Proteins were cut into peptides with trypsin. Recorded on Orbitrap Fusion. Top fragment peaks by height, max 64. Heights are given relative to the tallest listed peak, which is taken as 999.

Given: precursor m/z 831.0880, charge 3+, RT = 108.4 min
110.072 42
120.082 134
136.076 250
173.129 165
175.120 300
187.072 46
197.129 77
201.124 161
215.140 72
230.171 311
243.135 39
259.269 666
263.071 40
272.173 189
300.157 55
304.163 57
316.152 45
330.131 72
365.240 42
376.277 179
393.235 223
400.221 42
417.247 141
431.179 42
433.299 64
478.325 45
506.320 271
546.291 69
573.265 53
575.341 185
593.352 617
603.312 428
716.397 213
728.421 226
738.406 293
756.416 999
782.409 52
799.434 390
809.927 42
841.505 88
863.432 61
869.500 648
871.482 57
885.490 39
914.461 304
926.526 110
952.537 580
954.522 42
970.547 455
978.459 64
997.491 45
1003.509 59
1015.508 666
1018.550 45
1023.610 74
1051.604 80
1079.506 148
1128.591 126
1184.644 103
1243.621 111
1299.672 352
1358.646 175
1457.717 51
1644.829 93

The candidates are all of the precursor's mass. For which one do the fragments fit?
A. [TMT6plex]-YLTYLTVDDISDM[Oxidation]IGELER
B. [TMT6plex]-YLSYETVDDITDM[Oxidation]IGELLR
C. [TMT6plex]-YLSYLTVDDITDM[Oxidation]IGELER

Answer: C
The b and y ion matches total 10 for A, 5 for B and 17 for C.

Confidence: high, 99%
Peak identities:
m/z 756.416: b4
m/z 1015.508: y9-CH4SO
m/z 869.500: b5
m/z 593.352: b3
m/z 952.537: b6-H2O
m/z 970.547: b6
m/z 603.312: y5
m/z 799.434: y7-CH4SO
m/z 1299.672: b9
m/z 230.171: tag ion
m/z 914.461: y8-CH4SO
m/z 175.120: y1
m/z 738.406: b4-H2O
m/z 506.320: b2
m/z 136.076: Imm-Y
m/z 728.421: a4
m/z 393.235: b1
m/z 716.397: y6
m/z 575.341: b3-H2O
m/z 1358.646: y12-CH4SO
m/z 173.129: internal LS-CO
m/z 201.124: internal LS
m/z 1079.506: y9
m/z 417.247: y3
m/z 1128.591: y10-CH4SO
m/z 1243.621: y11-CH4SO
m/z 1184.644: b8
m/z 841.505: a5
m/z 1051.604: b7-H2O
m/z 197.129: internal LT-H2O
m/z 330.131: internal VDD
m/z 215.140: internal LT
m/z 546.291: y4
m/z 978.459: y8
m/z 863.432: y7
m/z 304.163: y2
m/z 300.157: internal IGE
m/z 1457.717: y13-CH4SO
m/z 187.072: internal GE
m/z 316.152: internal TVD
m/z 478.325: a2
m/z 365.240: a1
m/z 400.221: y3-NH3
m/z 431.179: internal TVDD
m/z 263.071: internal DM[Oxidation]
m/z 243.135: internal EL